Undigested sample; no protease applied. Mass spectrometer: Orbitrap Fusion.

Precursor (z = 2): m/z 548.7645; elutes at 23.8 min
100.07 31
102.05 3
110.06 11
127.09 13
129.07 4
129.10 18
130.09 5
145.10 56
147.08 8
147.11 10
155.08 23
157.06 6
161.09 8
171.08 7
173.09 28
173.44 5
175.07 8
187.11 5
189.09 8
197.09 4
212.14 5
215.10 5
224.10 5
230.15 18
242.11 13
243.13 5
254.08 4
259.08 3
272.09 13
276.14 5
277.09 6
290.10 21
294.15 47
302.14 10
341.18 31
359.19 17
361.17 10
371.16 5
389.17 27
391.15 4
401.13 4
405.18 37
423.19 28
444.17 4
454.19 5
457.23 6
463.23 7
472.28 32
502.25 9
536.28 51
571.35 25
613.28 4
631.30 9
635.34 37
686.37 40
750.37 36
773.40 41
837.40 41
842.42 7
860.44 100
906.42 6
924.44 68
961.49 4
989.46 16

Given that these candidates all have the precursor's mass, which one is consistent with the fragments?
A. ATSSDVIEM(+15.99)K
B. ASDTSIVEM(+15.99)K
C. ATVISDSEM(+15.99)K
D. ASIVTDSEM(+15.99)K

Chosen: A (ATSSDVIEM(+15.99)K). Matched b and y ions stand at 9 for A, 4 for B, 6 for C and 4 for D.

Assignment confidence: 0.99
Fragment matches:
* 147.11 = y1
* 294.15 = y2
* 423.19 = y3
* 536.28 = y4
* 635.34 = y5
* 750.37 = y6
* 837.40 = y7
* 924.44 = y8
* 173.09 = b2
* 129.10 = y1-H2O
* 130.09 = y1-NH3
* 230.15 = y2-CH4SO
* 276.14 = y2-H2O
* 359.19 = y3-CH4SO
* 405.18 = y3-H2O
* 472.28 = y4-CH4SO
* 571.35 = y5-CH4SO
* 686.37 = y6-CH4SO
* 773.40 = y7-CH4SO
* 860.44 = y8-CH4SO
* 906.42 = y8-H2O
* 961.49 = y9-CH4SO
* 155.08 = b2-H2O
* 242.11 = b3-H2O
* 444.17 = b5-H2O
* 145.10 = a2
* 147.08 = int. SS-CO
* 157.06 = int. SS-H2O
* 161.09 = int. TS-CO
* 171.08 = int. TS-H2O
* 175.07 = int. SS
* 187.11 = int. DV-CO
* 189.09 = int. TS
* 215.10 = int. DV
* 243.13 = int. IE
* 259.08 = int. EM(+15.99)-H2O
* 272.09 = int. SSD-H2O
* 277.09 = int. EM(+15.99)
* 290.10 = int. SSD
* 302.14 = int. SDV
* 389.17 = int. SSDV
* 391.15 = int. TSSD
* 457.23 = int. DVIE
* 102.05 = immonium E